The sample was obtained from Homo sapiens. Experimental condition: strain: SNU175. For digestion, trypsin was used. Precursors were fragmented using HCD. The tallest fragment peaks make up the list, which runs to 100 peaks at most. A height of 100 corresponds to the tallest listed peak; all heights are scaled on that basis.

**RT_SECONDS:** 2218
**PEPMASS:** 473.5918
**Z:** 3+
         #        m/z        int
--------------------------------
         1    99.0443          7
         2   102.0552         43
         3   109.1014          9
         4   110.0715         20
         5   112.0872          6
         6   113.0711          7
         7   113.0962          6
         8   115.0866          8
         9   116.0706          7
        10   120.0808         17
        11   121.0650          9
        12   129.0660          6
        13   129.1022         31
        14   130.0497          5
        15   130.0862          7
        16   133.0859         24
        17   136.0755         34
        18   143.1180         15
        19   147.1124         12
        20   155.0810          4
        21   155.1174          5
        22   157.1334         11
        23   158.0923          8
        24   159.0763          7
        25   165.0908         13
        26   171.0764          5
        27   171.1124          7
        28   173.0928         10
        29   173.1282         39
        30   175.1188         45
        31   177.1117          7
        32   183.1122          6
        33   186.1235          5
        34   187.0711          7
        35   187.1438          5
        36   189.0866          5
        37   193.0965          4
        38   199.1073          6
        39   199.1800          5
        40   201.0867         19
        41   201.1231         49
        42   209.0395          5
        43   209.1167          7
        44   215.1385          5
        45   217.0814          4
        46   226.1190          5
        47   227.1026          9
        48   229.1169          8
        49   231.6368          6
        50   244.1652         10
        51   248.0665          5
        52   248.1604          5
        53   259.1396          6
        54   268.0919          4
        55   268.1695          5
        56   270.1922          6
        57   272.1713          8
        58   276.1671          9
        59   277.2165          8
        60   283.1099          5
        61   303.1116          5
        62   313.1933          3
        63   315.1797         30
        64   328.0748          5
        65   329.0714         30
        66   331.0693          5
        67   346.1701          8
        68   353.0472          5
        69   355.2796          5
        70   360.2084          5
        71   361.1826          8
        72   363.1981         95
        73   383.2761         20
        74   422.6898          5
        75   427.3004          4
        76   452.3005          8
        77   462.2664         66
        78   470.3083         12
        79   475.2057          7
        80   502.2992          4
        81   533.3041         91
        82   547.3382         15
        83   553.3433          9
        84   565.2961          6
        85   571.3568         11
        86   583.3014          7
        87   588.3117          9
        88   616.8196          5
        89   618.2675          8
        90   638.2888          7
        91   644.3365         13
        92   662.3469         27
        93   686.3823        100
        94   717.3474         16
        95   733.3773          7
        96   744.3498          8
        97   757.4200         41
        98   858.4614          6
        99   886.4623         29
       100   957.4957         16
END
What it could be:
- RLLSTDAEAVSTR (prob. 99%)
Mods: none
Chemical formula: C58H103N19O22
Monoisotopic mass: 1417.7525 Da
Mass error: +0.7 ppm
Matched intensity: 61%
Assignments: [(175.1188, "y1"), (276.1671, "y2"), (363.1981, "y3"), (462.2664, "y4"), (231.6368, "y4(2+)"), (533.3041, "y5"), (662.3469, "y6"), (733.3773, "y7"), (270.1922, "b2"), (383.2761, "b3"), (470.3083, "b4"), (571.3568, "b5"), (686.3823, "b6"), (757.4200, "b7"), (886.4623, "b8"), (957.4957, "b9"), (158.0923, "y1-17"), (259.1396, "y2-17"), (346.1701, "y3-17"), (644.3365, "y6-18"), (452.3005, "b4-18"), (553.3433, "b5-18"), (355.2796, "a3"), (858.4614, "a8"), (143.1180, "AV-28 internal"), (159.0763, "DA-28 internal"), (171.0764, "ST-18 internal"), (171.1124, "AV internal"), (173.0928, "AE-28 internal"), (173.1282, "LS-28 internal"), (183.1122, "LS-18 internal"), (187.0711, "DA internal"), (189.0866, "ST internal"), (201.0867, "AE internal"), (201.1231, "LS internal"), (217.0814, "TD internal"), (102.0552, "Imm-E"), (112.0872, "Imm-R-17")]